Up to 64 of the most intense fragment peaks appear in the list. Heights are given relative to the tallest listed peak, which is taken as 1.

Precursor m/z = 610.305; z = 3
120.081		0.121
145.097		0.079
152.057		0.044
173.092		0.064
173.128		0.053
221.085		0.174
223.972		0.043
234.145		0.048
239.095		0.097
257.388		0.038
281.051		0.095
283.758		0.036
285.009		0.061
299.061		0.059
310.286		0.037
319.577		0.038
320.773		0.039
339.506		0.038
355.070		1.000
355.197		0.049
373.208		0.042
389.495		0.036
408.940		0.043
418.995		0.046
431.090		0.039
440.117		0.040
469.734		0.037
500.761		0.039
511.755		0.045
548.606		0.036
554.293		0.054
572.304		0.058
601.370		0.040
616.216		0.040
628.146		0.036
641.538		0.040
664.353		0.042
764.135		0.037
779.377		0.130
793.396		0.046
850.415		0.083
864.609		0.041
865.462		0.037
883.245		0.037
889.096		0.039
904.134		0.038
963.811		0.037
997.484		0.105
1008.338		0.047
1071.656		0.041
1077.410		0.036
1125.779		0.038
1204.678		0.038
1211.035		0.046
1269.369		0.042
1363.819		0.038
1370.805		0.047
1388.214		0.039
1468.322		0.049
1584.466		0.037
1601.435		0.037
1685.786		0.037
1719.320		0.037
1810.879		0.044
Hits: {"TATVQAIM[+15.9949]FADETTVSK": "99%"}
Share of listed intensity explained: 21%
Backbone bonds with an ion: 8 of 16
Neutral mass: 1827.893 Da
Stretches of unproven order: T1-A2, T3-V4, Q5-A6, I7-M8, E12-V15, S16-K17
Annotated peaks:
mz,ion
120.081,F immonium
145.097,a2
173.092,b2
234.145,y2
355.197,b4-H2O
373.208,b4
554.293,b6-H2O
572.304,b6
664.353,y6
779.377,y7
850.415,y8
997.484,y9

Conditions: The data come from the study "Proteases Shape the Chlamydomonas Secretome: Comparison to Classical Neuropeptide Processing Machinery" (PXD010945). Source organism: Chlamydomonas reinhardtii. The sample: material: soluble secretome of mating gametes; extract: SDS-PAGE gel slice, tryptic digest. The digest was prepared with trypsin. Measured on Orbitrap Fusion.